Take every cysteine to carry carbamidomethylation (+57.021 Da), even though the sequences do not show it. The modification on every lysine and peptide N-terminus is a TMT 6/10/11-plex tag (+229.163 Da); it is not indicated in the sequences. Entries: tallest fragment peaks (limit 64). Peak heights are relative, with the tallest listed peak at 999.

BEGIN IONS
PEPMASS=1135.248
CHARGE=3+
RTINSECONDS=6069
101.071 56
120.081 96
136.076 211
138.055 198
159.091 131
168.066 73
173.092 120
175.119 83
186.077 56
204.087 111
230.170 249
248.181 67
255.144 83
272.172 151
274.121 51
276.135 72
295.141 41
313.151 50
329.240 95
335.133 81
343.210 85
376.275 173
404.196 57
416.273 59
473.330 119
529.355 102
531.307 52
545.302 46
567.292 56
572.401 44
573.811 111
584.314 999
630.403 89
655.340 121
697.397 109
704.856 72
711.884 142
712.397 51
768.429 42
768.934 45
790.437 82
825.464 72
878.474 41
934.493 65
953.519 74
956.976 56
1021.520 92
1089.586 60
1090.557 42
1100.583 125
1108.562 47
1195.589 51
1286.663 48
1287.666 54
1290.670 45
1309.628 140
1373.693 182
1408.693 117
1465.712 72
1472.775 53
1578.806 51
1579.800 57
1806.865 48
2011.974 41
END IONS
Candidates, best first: {"GRTNHSAFLFGFGDGGGGPTQTMVDRLK with a sodium ion in place of a proton (+21.982 Da) (unlocalised)": 0.40}
Precursor neutral mass: 3402.722 Da
Peak labels: 230.17 -> whole tag, 1373.69 -> y24^2, 376.28 -> y1, 711.88 -> y10-NH3^2, 1100.58 -> b8, 120.08 -> immonium F, 953.52 -> b7, 101.07 -> immonium Q

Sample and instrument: Source organism: Bos taurus. The sample: material: serum; time: 12-24 h after calving; mixed groups: retained placenta and physiologic puerperium samples plus pooled internal standard. Digestion enzyme: trypsin. Instrument used: Q Exactive.